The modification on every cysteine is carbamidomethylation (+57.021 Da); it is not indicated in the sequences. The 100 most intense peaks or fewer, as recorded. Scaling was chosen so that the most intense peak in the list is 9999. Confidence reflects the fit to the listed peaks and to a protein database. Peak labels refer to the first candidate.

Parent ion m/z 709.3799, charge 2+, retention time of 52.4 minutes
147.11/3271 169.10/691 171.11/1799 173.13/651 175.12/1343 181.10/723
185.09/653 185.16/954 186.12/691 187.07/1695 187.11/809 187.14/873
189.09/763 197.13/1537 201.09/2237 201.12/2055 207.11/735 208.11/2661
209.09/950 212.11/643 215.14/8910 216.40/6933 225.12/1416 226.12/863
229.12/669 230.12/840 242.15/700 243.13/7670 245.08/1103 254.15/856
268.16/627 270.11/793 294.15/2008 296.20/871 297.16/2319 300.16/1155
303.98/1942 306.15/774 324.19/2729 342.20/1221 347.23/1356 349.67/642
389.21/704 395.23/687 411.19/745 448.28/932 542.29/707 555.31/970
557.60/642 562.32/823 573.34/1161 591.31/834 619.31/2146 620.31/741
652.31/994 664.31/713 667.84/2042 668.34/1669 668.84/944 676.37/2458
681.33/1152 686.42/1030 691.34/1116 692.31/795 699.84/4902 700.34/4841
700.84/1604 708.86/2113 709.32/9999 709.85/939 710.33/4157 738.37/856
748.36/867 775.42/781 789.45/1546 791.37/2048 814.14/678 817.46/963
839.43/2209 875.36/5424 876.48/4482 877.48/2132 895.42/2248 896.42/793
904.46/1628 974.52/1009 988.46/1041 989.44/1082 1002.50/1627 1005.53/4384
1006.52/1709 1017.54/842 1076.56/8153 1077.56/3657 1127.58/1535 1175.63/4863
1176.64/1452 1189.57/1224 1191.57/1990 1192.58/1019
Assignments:
147.11 → y(1)
215.14 → a(2)
225.12 → b(2)-H2O
243.13 → b(2)
300.16 → int(VAE)
324.19 → b(3)-H2O
342.20 → b(3)
347.23 → y(3)
395.23 → y(7)^2
448.28 → y(4)
542.29 → b(5)
562.32 → y(5)
676.37 → y(6)
789.45 → y(7)
876.48 → y(8)
877.48 → y(8) 13C
1005.53 → y(9)
1076.56 → y(10)
1077.56 → y(10) 13C
1175.63 → y(11)
1176.64 → y(11) 13C
Best candidate: EIVAESLNNTSIK [high]
Elemental formula: C60H104N16O23
Error: -0.5 ppm
Explained intensity: 34%
Bond coverage: 10 of 12
Protein: Replication factor C subunit 1 (RFC1, A0A3Q1N5S1)
Protein positions: 684-696
Measured neutral mass: 1416.745 Da
Order not shown by the fragments: E1-I2, S11-I12

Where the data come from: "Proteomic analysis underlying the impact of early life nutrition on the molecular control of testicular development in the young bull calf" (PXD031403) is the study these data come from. The sample under study is from Bos taurus. The sample: material: testes parenchyma. The enzyme used for digestion was trypsin. Setup: Q Exactive, HCD.